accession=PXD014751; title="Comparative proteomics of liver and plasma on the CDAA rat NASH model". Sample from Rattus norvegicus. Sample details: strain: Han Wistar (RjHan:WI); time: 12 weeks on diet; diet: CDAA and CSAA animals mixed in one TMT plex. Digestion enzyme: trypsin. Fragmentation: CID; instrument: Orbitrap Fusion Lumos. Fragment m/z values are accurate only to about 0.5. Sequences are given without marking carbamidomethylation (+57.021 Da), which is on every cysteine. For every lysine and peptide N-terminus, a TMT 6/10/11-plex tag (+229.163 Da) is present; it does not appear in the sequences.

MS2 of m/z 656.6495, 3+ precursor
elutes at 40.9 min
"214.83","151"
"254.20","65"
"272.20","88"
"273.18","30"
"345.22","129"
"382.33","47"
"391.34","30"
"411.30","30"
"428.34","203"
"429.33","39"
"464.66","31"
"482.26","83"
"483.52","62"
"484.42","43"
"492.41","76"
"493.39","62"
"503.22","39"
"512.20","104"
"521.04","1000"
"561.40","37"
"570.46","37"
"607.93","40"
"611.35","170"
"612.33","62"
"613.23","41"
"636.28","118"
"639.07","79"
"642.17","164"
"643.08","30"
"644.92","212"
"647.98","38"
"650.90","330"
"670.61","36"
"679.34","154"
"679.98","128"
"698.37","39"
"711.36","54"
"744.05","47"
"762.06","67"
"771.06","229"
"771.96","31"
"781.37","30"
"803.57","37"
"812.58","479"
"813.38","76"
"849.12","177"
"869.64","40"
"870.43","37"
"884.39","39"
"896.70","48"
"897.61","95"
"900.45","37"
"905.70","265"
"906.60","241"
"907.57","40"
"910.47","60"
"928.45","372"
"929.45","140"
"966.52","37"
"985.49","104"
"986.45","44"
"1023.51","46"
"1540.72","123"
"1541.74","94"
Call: DHESTEGPGTGQDRPR
Posterior probability: 99%
Modified residues: only the fixed ones; Chemical formula: C76[13C]4H127N26[15N]O31; Theoretical neutral mass: 1966.9296 Da; Cleavages seen: 10 of 15; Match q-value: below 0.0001; Protein match: Sterol 26-hydroxylase, mitochondrial (Cyp27a1, P17178); Residues: 40-55; Measured neutral mass: 1966.927 Da
Peak identities:
  272.20 y2+
  428.34 y3+
  214.83 y3++
  492.41 y9++
  521.04 y10++
  636.28 y12++
  679.34 y13++
  744.05 y14++
  812.58 y15++
  345.22 b1+
  482.26 b2+
  611.35 b3+
  698.37 b4+
  928.45 b6+
  464.66 b6++
  985.49 b7+
  570.46 b9++
  1540.72 b13+
  771.06 b13++
  849.12 b14++
  897.61 b15++
  254.20 y2-H2O+
  411.30 y3-NH3+
  711.36 y6-NH3+
  966.52 y9-NH3+
  1023.51 y10-NH3+
  803.57 y15-H2O++
  781.37 b5-H2O+
  910.47 b6-H2O+
  561.40 b9-H2O++
  762.06 b13-H2O++
  900.45 a6+
  512.20 y10-NH3++ or y10-H2O++
  650.90 precursor-H2O+++
  429.33 y3+ M+1
  612.33 b3+ M+1
  929.45 b6+ M+1
  986.45 b7+ M+1
  1541.74 b13+ M+1